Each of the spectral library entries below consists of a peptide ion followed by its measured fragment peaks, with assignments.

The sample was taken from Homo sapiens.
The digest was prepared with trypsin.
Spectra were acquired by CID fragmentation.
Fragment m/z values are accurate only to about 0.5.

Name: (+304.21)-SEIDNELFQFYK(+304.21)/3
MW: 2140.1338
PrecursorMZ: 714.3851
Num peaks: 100
276.3 4
307.8 1
361.3 3
389.4 1
436.5 4
437.7 2
445.4 1
450.4 2
451.5 31 y1+
452.5 2 y1+ 13C
463.5 3
465.8 1
488.3 2
489.5 3
490.6 2
496.9 8 b6++
498.8 3
510.1 2
519.0 5 y5++
553.4 19 b7++
555.6 5
556.5 1
571.1 1
575.6 1
576.6 1
577.4 1
579.4 1
598.5 3
613.5 3
614.6 40 y2+
615.6 5 y2+ 13C
618.1 4
626.9 24 b8++
627.6 5
641.2 1
650.8 3
664.8 1
668.4 1
669.4 1
670.6 2
675.5 3
676.8 5
677.6 3
682.7 3
690.2 1
691.1 9 b9++
692.2 2
693.3 2
694.1 1
696.6 3
699.8 2
700.8 1
702.2 1
704.0 2
729.7 2
733.8 4
737.0 1
743.6 2
749.7 2
750.4 2
755.8 2
760.6 2
761.6 16 y3+
762.7 3 y3+ 13C
763.9 2
764.6 100 b10++
766.0 2
772.2 6
778.3 2
796.4 2
802.2 3
804.7 1
826.8 7
827.8 1
832.2 2
837.4 1
845.5 3
846.2 17 b11++
847.3 1
879.3 1
889.7 5 y4+
890.7 3 y4+ 13C
893.2 1
903.7 1
984.2 10
992.7 8 b6+
993.7 1 b6+ 13C
996.7 2
997.6 1
1001.2 1
1009.9 4
1031.7 2
1032.7 2
1036.7 2
1105.8 13 b7+
1106.9 3 b7+ 13C
1109.8 1
1110.9 1
1252.9 5 b8+
1253.8 1 b8+ 13C
Posterior probability: 99%

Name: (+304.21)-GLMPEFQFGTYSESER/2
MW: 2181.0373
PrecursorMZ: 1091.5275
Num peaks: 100
362.3 11 b1+
391.3 3 y3+
447.4 9 a2+
474.5 2
475.5 28 b2+
476.4 6 b2+ 13C
578.6 6 a3+
579.5 3
606.5 47 b3+
607.5 15
608.4 2
770.6 4 y6+
771.6 2 y6+ 13C
832.6 9 b5+
833.5 5 b5+ 13C
871.4 3 y7+
911.6 2
928.6 12 y8+
929.6 7 y8+ 13C
951.6 2 a6+
979.7 5 b6+
980.7 4
996.6 2
1003.4 2
1012.5 3
1013.3 2
1016.8 2
1018.4 3
1037.8 2
1038.9 3
1041.7 2
1046.4 2
1048.7 2
1051.0 2
1051.8 2
1053.7 2
1059.0 4
1059.9 5
1060.6 2
1061.3 2
1065.3 3
1068.2 2
1069.3 4
1070.5 5
1071.3 2
1074.3 6
1075.7 11 y9+
1076.7 4 y9+ 13C
1077.4 3
1083.4 5
1107.8 6 b7+
1108.9 5 b7+ 13C
1113.9 4
1114.8 3
1137.0 2
1156.3 2
1157.5 2
1159.7 2
1186.8 3 y10-NH3+
1187.7 2 y10-NH3+ 13C
1203.8 6 y10+
1204.8 5 y10+ 13C
1226.7 3
1234.1 3
1254.9 6 b8+
1255.9 6 b8+ 13C
1274.2 2
1312.0 2 b9+
1312.9 2
1314.3 2
1333.8 2 y11-NH3+
1350.9 12 y11+
1352.0 20
1352.9 2
1384.8 2
1385.8 2
1413.1 2 b10+
1414.0 2 b10+ 13C
1479.9 3 y12+
1480.9 3 y12+ 13C
1559.1 3
1560.0 5 y13-NH3+
1561.1 2 y13-NH3+ 13C
1577.1 47 y13+
1578.0 100
1579.0 8
1579.8 3
1708.2 8
1709.1 16
1710.0 2
1792.3 2
1793.2 4
1821.2 3 y15+
1822.2 6
1879.2 3 b14+
1880.2 2 b14+ 13C
1951.2 3
1953.3 2
1954.2 3
1991.5 2
Posterior probability: 99%

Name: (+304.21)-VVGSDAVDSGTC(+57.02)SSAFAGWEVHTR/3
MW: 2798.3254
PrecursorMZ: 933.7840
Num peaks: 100
376.3 12
404.4 33 b1+
413.3 37 y3+
414.5 11 y3+ 13C
417.5 12
467.1 25
503.5 21 b2+
512.4 34 y4+
587.6 22
623.9 13
638.2 26
641.5 47 y5+
646.7 19
647.5 18 b4+
663.7 13
672.6 15
707.0 12
718.3 20
748.3 10
752.7 11
754.6 14 y13++
761.7 16
762.6 41 b5+
763.6 21 b5+ 13C
779.8 14
786.2 17
787.1 14
796.2 23
805.2 14 y14++ or b14-H2O++
823.1 10
827.5 28 y6+
828.6 12 y6+ 13C
831.9 20
833.7 95 y15++ or b6+
834.7 33
840.6 14
842.8 10
847.6 14
848.5 11
868.2 24
875.7 66
877.3 81 y16++
878.3 16
884.6 100 y7+
885.6 48 y7+ 13C
891.5 13
896.3 11
898.1 16
900.9 39
902.2 35
903.9 10
904.7 20
905.8 11
908.7 10
913.0 18
913.9 37
914.6 14
916.4 14
918.2 20
922.2 30
925.3 13
955.7 68 y8+
956.6 84
957.5 12
963.0 12
984.5 10
1001.0 24
1010.7 11
1019.9 14 y19++
1047.8 74 b8+
1048.8 26 b8+ 13C
1091.9 12
1102.8 66 y9+
1103.8 50 y9+ 13C
1116.7 14 b9-H2O+
1134.8 30 b9+
1135.9 13 b9+ 13C
1137.7 10
1173.8 31 y10+
1174.9 31
1181.2 11
1187.0 10
1191.9 27 b10+
1192.9 17 b10+ 13C
1199.3 16
1260.9 22 y11+
1261.9 10 y11+ 13C
1263.2 50
1292.9 30 b11+
1293.9 15 b11+ 13C
1313.6 23
1314.5 15
1320.1 11
1320.9 19
1322.2 30
1323.1 12
1348.0 18 y12+
1348.9 24
1508.0 10 y13+
1509.0 15
Posterior probability: 99%